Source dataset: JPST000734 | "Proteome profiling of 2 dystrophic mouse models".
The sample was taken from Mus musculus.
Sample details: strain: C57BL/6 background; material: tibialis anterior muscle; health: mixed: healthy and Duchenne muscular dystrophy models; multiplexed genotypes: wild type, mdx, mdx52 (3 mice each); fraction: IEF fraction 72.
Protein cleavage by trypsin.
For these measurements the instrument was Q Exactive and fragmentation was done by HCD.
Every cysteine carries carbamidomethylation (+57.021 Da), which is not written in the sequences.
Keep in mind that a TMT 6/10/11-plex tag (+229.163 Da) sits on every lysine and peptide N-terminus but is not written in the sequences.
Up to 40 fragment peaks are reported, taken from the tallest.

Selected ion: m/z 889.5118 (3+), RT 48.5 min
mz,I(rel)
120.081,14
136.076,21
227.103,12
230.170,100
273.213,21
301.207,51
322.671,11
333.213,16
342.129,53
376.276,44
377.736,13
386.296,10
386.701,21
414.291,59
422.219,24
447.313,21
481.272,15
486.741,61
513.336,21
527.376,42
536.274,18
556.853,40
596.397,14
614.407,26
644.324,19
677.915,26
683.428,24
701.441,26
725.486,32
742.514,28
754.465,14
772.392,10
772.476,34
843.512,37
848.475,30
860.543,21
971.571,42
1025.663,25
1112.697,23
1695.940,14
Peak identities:
227.103	internal-PE
230.170	cleaved tag
273.213	a1
301.207	b1
342.129	internal-PED
376.276	y1
386.296	a2
414.291	b2
513.336	y7++
527.376	b3
556.853	y8++
596.397	b4-H2O
614.407	b4
677.915	y10++
683.428	b5-H2O
701.441	b5
725.486	y4-NH3
742.514	y4
754.465	b6-H2O
772.476	b6
843.512	b7
848.475	y13++
971.571	b8
1025.663	y7
1112.697	y8
1695.940	y13
Putative peptide: ALLSSAAQPEDLESPSVPLRK 99%
Modified residues: only the fixed ones | Elemental formula: C112[13C]8H202N28[15N]2O37 | Mass error: +3.0 ppm | Matched intensity: 75% | Backbone bonds with an ion: 13 of 20 | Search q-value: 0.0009 | Taxon: Mus musculus | Measured neutral mass: 2665.514 Da | Order not fixed by the main ion series: P9-D11, L12-E13, P15-V17, P18-R20